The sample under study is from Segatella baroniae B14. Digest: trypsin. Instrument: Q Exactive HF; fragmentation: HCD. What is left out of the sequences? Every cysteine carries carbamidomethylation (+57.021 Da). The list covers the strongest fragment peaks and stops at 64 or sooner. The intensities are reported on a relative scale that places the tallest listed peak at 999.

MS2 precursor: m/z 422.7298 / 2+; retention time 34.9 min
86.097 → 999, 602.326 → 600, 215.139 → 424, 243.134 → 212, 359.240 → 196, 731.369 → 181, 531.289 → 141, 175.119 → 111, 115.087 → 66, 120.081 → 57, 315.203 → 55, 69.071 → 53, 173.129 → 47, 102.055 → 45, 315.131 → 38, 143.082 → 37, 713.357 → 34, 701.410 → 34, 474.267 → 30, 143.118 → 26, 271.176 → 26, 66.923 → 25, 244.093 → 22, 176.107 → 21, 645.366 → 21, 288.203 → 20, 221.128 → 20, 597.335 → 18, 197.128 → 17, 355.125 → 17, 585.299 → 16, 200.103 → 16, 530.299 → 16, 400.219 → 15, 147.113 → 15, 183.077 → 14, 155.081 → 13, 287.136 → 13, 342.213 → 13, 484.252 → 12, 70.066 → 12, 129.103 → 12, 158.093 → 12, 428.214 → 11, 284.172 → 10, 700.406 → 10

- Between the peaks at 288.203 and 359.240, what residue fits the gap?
  With a residue mass of 71.037, alanine (A) matches the gap of 71.037.

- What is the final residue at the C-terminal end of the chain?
  R (arginine).

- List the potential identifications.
  1. IEAGDAIR (very high, 99%)

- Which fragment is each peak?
  175.119: y1; 288.203: y2; 359.240: y3; 474.267: y4; 531.289: y5; 602.326: y6; 731.369: y7; 243.134: b2; 158.093: y1-NH3; 271.176: y2-NH3; 342.213: y3-NH3; 585.299: y6-NH3; 713.357: y7-H2O; 215.139: a2; 244.093: internal AGD; 315.131: internal AGDA; 86.097: immonium L/I; 102.055: immonium E

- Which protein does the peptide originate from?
  Alpha-2-macroglobulin family N-region (PBR_0909, D8DVA9), residues 741 to 748.